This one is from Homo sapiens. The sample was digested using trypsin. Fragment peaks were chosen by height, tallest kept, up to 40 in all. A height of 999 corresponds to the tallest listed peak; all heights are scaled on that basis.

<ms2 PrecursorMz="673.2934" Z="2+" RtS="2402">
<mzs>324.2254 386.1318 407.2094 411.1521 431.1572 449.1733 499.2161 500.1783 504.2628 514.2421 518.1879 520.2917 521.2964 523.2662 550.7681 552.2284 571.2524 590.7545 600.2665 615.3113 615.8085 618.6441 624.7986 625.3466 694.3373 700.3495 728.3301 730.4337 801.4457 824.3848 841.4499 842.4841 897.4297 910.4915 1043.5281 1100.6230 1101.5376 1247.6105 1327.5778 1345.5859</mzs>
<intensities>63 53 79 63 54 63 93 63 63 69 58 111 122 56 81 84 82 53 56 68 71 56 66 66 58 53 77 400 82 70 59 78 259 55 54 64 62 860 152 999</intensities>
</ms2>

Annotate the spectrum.
y3 407.2094; y4 520.2917; y6 730.4337; y7 897.4297; y9(2+) 571.2524; b4 449.1733; y9-98 1043.5281; y10-98(2+) 550.7681; y10-18(2+) 590.7545; b4-18 431.1572; b5-98 518.1879; b7-98 728.3301; precursor 1345.5859

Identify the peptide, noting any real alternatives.
FGDES[Phospho]PLLTMR
Confidence: very high
Alternatives: -

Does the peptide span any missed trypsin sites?
No missed sites.